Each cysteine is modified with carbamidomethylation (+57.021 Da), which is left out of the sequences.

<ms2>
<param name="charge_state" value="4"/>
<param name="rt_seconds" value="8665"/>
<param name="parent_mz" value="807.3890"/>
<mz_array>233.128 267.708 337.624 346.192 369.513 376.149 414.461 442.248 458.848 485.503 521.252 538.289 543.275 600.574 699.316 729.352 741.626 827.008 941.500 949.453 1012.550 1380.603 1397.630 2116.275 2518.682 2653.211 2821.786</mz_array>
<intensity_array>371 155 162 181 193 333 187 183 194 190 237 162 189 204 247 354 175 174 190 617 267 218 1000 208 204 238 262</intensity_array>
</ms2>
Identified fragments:
- 521.252: y4
- 949.453: y8
- 1397.630: y12
- 699.316: y12++
- 729.352: b6
- 941.500: b8 +VL
- 1012.550: b9 +A
- 1380.603: y12-NH3
- 376.149: internal-PYD
Best hit: WVDTQVVLAMPYDTPIPGYMNNTVNTMR [tentative, 60%]; alternatively anything else [tentative, 40%]

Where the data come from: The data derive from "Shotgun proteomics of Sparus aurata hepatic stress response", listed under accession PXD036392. This sample is of Sparus aurata origin. The sample: material: liver; trial: overcrowding; time: 54 days. Proteolytic enzyme: trypsin. The measurements were made on Q Exactive.